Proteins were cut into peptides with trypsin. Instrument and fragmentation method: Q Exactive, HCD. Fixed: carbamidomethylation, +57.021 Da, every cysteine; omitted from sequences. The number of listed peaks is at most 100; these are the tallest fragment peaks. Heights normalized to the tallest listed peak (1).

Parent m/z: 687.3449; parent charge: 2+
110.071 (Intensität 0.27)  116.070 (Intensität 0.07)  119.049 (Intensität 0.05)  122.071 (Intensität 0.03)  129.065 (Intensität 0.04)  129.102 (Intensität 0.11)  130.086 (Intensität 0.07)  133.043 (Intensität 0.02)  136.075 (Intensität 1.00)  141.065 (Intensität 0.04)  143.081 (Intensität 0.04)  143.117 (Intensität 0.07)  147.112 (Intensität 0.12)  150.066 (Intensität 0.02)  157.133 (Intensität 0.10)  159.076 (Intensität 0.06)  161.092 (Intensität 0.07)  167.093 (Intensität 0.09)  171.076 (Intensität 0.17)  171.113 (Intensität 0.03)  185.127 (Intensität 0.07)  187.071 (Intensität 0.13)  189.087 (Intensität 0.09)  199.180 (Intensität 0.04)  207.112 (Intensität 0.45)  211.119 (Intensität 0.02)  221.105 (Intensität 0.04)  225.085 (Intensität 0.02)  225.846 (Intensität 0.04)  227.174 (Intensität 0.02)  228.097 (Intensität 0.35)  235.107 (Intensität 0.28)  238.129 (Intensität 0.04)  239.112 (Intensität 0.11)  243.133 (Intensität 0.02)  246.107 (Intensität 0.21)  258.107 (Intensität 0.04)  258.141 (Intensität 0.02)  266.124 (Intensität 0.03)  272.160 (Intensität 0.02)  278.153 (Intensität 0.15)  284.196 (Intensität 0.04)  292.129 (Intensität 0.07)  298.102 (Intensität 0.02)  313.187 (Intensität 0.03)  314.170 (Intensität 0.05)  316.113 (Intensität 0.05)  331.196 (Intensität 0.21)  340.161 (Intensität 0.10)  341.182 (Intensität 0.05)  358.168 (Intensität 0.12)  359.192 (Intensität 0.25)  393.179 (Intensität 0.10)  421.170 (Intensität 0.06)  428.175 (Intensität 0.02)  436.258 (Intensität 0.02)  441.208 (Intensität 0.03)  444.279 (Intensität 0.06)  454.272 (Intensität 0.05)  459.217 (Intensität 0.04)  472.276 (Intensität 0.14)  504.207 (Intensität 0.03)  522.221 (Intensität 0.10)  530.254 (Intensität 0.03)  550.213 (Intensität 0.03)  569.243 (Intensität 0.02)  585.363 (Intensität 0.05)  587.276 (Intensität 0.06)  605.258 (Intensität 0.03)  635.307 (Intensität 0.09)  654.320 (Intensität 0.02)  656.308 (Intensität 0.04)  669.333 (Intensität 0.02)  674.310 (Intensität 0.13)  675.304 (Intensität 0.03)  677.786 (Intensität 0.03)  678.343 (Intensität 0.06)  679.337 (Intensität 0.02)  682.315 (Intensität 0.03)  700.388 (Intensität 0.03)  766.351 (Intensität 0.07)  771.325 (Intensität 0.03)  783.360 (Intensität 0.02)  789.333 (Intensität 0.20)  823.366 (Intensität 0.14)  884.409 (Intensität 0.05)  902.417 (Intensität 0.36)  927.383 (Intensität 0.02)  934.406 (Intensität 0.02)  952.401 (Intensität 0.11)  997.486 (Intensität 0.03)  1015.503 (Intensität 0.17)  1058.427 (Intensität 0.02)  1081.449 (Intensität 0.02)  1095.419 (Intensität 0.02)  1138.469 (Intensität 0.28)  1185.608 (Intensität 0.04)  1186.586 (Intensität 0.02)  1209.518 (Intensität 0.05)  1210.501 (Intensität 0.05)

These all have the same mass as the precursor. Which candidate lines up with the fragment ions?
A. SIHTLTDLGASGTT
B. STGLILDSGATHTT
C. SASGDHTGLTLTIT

STGLILDSGATHTT, choice B.

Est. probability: 0.99
Labelled peaks: 110.071 [H immonium]; 161.092 [a2+]; 171.076 [b2-H2O+]; 189.087 [b2+]; 228.097 [b3-H2O+]; 246.107 [b3+]; 272.160 [internal TGL]; 284.196 [internal GLI]; 331.196 [a4+]; 340.161 [y3-H2O+]; 341.182 [b4-H2O+]; 358.168 [y3+]; 359.192 [b4+]; 441.208 [y4-H2O+]; 444.279 [a5+]; 459.217 [y4+]; 472.276 [b5+]; 530.254 [y5+]; 585.363 [b6+]; 587.276 [y6+]; 674.310 [y7+]; 678.343 [prec-H2O++]; 700.388 [b7+]; 771.325 [y8-H2O+]; 789.333 [y8+]; 884.409 [y9-H2O+]; 902.417 [y9+]; 997.486 [y10-H2O+]; 1015.503 [y10+]; 1185.608 [y12+]